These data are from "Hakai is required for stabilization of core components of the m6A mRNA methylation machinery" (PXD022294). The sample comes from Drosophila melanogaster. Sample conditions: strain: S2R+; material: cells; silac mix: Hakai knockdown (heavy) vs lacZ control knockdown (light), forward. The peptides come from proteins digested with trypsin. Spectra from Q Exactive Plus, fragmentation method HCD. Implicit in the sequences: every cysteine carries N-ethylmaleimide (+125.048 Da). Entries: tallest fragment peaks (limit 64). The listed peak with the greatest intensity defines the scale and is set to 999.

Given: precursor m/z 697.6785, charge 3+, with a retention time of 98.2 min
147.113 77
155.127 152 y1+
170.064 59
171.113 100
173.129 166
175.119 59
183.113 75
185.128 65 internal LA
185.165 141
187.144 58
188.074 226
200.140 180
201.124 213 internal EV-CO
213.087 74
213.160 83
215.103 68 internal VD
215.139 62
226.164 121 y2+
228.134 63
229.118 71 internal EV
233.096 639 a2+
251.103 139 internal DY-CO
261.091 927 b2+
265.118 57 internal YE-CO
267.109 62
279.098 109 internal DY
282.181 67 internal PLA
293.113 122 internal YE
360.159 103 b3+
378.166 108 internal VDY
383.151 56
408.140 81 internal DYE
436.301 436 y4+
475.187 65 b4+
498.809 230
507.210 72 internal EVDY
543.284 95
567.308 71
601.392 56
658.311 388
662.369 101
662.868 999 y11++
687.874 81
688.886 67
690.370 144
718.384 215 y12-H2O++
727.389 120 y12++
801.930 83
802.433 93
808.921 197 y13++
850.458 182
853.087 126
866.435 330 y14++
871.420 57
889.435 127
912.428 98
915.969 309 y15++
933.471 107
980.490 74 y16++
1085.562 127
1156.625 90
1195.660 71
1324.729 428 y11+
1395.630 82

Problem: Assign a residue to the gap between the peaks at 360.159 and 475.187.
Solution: A difference of 115.028 is observed; it matches aspartate (D), residue mass 115.027.

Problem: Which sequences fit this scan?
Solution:
1. MEVDYEPACNEK(+8.01)IPLAK(+8.01) - 0.99

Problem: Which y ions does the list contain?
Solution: y1, y2, y4, y11, y12, y13, y14, y15 and y16.

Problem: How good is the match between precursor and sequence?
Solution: Since the calculated m/z is 697.6751, the error works out to +4.9 ppm.

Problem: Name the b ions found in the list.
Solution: b2, b3 and b4.